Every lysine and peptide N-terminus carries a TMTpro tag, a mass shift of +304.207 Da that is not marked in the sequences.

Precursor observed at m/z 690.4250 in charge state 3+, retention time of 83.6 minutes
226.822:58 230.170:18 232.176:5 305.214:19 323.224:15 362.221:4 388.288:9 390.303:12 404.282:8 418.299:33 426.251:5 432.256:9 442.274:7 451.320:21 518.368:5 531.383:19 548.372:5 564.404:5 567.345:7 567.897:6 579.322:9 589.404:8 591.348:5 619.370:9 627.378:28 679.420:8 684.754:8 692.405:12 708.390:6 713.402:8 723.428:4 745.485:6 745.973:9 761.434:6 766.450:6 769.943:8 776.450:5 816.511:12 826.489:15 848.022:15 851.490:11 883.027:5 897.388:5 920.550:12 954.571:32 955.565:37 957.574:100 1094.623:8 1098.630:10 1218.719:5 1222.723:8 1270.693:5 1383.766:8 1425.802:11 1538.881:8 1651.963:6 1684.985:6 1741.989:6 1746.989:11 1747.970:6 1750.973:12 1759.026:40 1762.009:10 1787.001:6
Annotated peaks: y4 at 432.26, y5 at 579.32, y6 at 692.41, y8 2+ at 627.38, y10 at 1425.80, y10 2+ at 713.40, y11 at 1538.88, y11 2+ at 769.94, y12 at 1651.96, y12 2+ at 826.49, b1 at 418.30, b2 at 531.38, b5 at 816.51, b8 2+ at 745.97, b10 2+ at 848.02, y11-NH3 2+ at 761.43, a1 at 390.30, parent-NH3 3+ at 684.75, tag ion at 305.21
Peptide call: LIIGDKEIFGISR
How sure: high
Modified residues: only the fixed ones; Formula: C83[13C]14H163N19[15N]4O25; Monoisotopic mass: 2068.2542 Da; Mass error: -0.5 ppm; Bonds covered: 8 of 12; Taxon: Escherichia coli; Measured neutral mass: 2068.253 Da; Order not fixed by the main ion series: G4-D5, K6-E7, I11-R13

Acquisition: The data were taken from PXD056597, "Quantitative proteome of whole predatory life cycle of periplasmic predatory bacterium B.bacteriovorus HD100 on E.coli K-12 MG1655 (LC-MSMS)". The sample material stems from Bdellovibrio bacteriovorus HD100. The sample: strain: HD100 and K-12 MG1655; material: cell pellet; genotype: wild type; medium: Ca/HEPES buffer. Digestion was done with trypsin. Spectrometer: Orbitrap Fusion Lumos.